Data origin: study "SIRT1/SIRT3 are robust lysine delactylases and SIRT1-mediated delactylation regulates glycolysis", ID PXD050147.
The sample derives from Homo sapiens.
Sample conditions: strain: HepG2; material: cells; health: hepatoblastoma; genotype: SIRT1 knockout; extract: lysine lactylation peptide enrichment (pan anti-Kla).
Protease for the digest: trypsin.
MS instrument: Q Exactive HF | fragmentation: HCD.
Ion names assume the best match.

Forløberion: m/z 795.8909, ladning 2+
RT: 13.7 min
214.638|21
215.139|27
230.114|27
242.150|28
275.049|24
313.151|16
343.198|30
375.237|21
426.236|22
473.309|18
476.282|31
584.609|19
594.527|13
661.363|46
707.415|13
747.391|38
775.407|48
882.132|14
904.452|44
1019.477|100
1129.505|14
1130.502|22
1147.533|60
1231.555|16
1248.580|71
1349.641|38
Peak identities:
int. LT 215.14
int. TQ 230.11
b3 242.15
b4 343.20
y2 375.24
b5-H2O 426.24
y3 476.28
y5 661.36
y6 775.41
y7 904.45
y8 1019.48
y9-NH3 1130.50
y9 1147.53
y10-NH3 1231.56
y10 1248.58
y11 1349.64
Suggested sequence: GALTTQDENGQTK[Lactyl]R
Est. probability: 90%
Runners-up: none
Mods: lactylation on K13 | Formula: C63H107N21O27 | Theoretical neutral mass: 1589.7645 Da | Matched intensity: 77% | Cleavages seen: 9 of 13 | Protein: A-kinase anchor protein 8-like (AKAP8L, Q9ULX6) | Neutral mass: 1589.767 Da